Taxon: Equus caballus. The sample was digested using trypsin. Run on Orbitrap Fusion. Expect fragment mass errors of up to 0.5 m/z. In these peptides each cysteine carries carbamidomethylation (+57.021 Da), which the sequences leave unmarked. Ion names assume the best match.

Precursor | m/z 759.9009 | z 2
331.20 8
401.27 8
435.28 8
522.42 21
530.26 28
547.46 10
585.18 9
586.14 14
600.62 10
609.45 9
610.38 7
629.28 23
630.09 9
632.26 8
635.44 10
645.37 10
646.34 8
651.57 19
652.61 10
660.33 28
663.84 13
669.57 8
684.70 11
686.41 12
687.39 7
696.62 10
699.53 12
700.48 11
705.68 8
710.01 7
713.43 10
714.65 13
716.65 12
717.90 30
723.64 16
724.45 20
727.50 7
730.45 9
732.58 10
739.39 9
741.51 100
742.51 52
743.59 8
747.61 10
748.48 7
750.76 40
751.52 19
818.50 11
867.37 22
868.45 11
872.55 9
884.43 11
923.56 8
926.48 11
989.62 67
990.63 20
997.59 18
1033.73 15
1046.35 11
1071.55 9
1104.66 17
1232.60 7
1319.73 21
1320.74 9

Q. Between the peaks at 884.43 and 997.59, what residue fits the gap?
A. Taking the difference yields 113.16, in agreement with leucine or isoleucine (L/I), residue mass 113.08.

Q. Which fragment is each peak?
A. 435.28 = y_3, 522.42 = y_4, 530.26 = b_5, 635.44 = y_5, 724.45 = y_13 2+, 748.48 = y_6, 750.76 = parent-H2O 2+, 818.50 = y_7-NH3, 867.37 = b_9-NH3, 868.45 = b_9-NH3 isotope, 884.43 = b_9, 989.62 = y_9, 990.63 = y_9 isotope, 997.59 = b_10, 1104.66 = y_10, 1232.60 = y_11, 1319.73 = y_12, 1320.74 = y_12 isotope

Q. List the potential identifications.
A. AQSQDPGSLLSLFR
Probability: 99%

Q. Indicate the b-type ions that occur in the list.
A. b5, b9 and b10.

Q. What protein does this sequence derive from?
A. Solute carrier family 3 member 2 (SLC3A2, A0A3Q2HBF9), residues 476 to 489.